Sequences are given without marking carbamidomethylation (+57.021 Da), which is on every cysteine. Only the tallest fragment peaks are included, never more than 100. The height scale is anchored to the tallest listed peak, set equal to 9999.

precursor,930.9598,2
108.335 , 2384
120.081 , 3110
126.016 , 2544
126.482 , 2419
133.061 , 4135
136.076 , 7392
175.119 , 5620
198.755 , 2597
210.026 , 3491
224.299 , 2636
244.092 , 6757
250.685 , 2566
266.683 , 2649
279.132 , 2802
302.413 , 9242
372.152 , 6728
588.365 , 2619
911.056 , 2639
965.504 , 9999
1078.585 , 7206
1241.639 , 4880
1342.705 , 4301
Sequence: DQQFTYLGLQTLYDR
Confidence in the match: almost certain, 99%
Modifications: none
Mass error: -0.2 ppm
Bond coverage: 7 of 14
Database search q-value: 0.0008
Measured neutral mass: 1859.905 Da
Order taken from the database: D1-Q2, G8-D14
Interpreted peaks:
| m/z | ion |
|---|---|
| 120.081 | immonium F |
| 136.076 | immonium Y |
| 175.119 | y1 |
| 244.092 | b2 |
| 372.152 | b3 |
| 965.504 | y8 |
| 1078.585 | y9 |
| 1241.639 | y10 |
| 1342.705 | y11 |

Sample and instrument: The sample was digested using trypsin. The instrument used was Orbitrap Fusion. Note that fragments of known charge are reported as if singly charged.